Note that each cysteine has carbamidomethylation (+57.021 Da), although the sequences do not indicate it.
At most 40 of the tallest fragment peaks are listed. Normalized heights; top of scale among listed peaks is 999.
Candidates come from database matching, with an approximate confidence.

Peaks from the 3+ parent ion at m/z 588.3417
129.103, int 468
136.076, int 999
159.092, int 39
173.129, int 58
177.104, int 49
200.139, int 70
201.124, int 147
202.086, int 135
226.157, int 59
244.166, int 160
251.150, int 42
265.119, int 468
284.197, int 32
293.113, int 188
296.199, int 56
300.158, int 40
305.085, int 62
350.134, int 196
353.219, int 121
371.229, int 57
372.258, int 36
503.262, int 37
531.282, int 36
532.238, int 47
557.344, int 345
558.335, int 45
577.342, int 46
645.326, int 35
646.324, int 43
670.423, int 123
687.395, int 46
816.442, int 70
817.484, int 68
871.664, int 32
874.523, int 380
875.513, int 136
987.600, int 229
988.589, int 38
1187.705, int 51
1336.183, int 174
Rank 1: YEGIISLIGFLGGAKPK - 99%
PTMs: none
Chemical formula: C84H135N19O22
Calculated monoisotopic mass: 1762.0029 Da
Precursor error: +0.2 ppm
Explained intensity: 76%
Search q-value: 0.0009
Source protein: Enoyl reductase (ER) domain-containing protein (SMACR_08655, A0A8S8ZHV9)
Residues: 251-267
Organism: Sordaria macrospora
Residues the ladder does not order: Y1-E2, S6-L7, G12-A14, P16-K17
Fragment matches: 129.103 [y1-H2O], 136.076 [immonium Y], 173.129 [internal IS-CO], 200.139 [internal AK], 201.124 [internal IS], 244.166 [y2], 265.119 [a2], 284.197 [internal GII], 293.113 [b2], 300.158 [internal EGI], 350.134 [b3], 371.229 [internal GIIS], 372.258 [y3], 557.344 [y6], 645.326 [b6-H2O], 670.423 [y7], 817.484 [y8], 874.523 [y9], 987.600 [y10], 1187.705 [y12]

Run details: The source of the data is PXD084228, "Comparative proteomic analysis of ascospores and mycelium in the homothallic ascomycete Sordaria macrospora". This one is from Sordaria macrospora. Recorded for this sample: genotype: wild type; medium: SWG medium. The protease here was trypsin. Instrument and fragmentation method: Q Exactive HF, HCD.